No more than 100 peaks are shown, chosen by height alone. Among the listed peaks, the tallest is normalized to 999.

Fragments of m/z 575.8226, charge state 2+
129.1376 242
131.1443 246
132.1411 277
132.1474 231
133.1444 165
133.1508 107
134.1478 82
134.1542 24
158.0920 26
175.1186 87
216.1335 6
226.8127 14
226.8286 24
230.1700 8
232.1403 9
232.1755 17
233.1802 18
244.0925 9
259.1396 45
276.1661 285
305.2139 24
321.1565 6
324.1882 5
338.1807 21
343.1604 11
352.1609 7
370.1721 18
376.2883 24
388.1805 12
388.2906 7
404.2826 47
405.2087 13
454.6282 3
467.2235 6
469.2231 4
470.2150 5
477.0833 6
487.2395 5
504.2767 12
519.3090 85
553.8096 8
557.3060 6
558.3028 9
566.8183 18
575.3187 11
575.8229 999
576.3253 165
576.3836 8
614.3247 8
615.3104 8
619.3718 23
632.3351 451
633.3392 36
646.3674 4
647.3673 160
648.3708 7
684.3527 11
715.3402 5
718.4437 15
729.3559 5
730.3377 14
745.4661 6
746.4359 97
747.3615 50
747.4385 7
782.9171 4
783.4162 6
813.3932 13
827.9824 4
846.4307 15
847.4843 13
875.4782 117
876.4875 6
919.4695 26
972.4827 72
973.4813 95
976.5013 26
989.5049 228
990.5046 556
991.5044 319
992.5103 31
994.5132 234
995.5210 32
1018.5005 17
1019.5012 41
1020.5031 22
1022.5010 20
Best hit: [+304.2071]-VDGAVETR
Posterior probability: 99%
PTMs: a TMTpro tag on the N-terminus
Molecular formula: C42[13C]7H84N12[15N]2O17
Calculated mass: 1149.6314 Da
Precursor error: -0.7 ppm
Intensity explained: 68%
Cleavages seen: 6 of 7
Measured neutral mass: 1149.631 Da
Peak identities:
129.1376 → tag reporter
131.1443 → tag reporter
132.1411 → tag reporter
132.1474 → tag reporter
133.1444 → tag reporter
133.1508 → tag reporter
134.1478 → tag reporter
134.1542 → tag reporter
158.0920 → y1-NH3+
175.1186 → y1+
244.0925 → internal DGA
259.1396 → y2-NH3+
276.1661 → y2+
305.2139 → cleaved tag
343.1604 → internal DGAV
376.2883 → a1+
388.1805 → y3-NH3+
404.2826 → b1+
405.2087 → y3+
504.2767 → y4+
519.3090 → b2+
557.3060 → y5-H2O+
566.8183 → p-H2O++
575.8229 → p++
576.3253 → p++ isotope
614.3247 → y6-H2O+
615.3104 → y6-NH3+
619.3718 → a4+
632.3351 → y6+
633.3392 → y6+ isotope
647.3673 → b4+
648.3708 → b4+ isotope
718.4437 → a5+
729.3559 → y7-H2O+
730.3377 → y7-NH3+
746.4359 → b5+
747.3615 → y7+
747.4385 → b5+ isotope
847.4843 → a6+
875.4782 → b6+
876.4875 → b6+ isotope

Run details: Protein digestion was performed with trypsin. Recorded on Orbitrap Fusion Lumos.